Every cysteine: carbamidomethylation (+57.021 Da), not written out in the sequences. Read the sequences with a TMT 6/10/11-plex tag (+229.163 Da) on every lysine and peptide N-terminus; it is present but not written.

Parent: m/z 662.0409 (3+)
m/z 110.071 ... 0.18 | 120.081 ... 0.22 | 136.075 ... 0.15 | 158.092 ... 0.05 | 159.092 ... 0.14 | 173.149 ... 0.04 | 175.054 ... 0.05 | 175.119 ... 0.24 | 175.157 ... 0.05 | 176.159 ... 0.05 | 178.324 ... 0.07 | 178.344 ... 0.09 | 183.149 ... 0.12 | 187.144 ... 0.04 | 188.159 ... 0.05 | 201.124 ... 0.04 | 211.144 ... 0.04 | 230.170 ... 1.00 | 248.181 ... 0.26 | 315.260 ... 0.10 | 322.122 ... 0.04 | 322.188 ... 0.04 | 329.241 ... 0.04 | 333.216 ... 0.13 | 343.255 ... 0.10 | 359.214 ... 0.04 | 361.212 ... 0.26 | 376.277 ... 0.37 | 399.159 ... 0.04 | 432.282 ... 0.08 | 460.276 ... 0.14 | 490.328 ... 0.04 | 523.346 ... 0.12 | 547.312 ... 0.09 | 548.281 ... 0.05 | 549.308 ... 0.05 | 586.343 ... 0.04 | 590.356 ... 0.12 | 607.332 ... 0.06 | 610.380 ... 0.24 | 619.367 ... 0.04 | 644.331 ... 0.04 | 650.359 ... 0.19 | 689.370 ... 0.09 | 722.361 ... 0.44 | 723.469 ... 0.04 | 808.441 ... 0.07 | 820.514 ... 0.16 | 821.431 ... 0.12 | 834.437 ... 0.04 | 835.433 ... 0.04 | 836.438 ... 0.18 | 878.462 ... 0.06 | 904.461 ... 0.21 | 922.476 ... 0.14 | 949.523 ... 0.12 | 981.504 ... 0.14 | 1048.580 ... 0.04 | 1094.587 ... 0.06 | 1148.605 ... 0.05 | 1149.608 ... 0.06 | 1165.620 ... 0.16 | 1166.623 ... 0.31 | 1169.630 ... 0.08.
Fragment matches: 376.277 is y1 +K | 523.346 is y2 +F | 610.380 is y3 +S | 723.469 is y4 +L | 820.514 is y5 +P | 359.214 is b1 +E | 607.332 is b3 +TF | 722.361 is b4 +D | 821.431 is b5 +V | 922.476 is b6 +T | 904.461 is b6-H2O | 120.081 is immonium F | 230.170 is tag ion
Ranking:
#1 ETFDVTLEPLSFK, 0.99
Mods: only the fixed ones | Chemical formula: C87[13C]8H148N16[15N]2O27 | Bonds covered: 10 of 12 | Taxon: Homo sapiens | Precursor neutral mass: 1983.101 Da | Order taken from the database: T2-F3, L7-E8

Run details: Sample species: Homo sapiens. The study screens proteins in lower extremity arteries from patients with type 2 diabetes and from non-diabetic controls to find therapeutic targets for diabetic vascular complications. Three diabetic and three control artery samples, obtained at amputation, were labelled with a 6-plex TMT and measured together in repeated injections. Sample details: material: lower extremity artery. Proteins were proteolysed with trypsin. Data were collected with HCD fragmentation on TripleTOF 5600.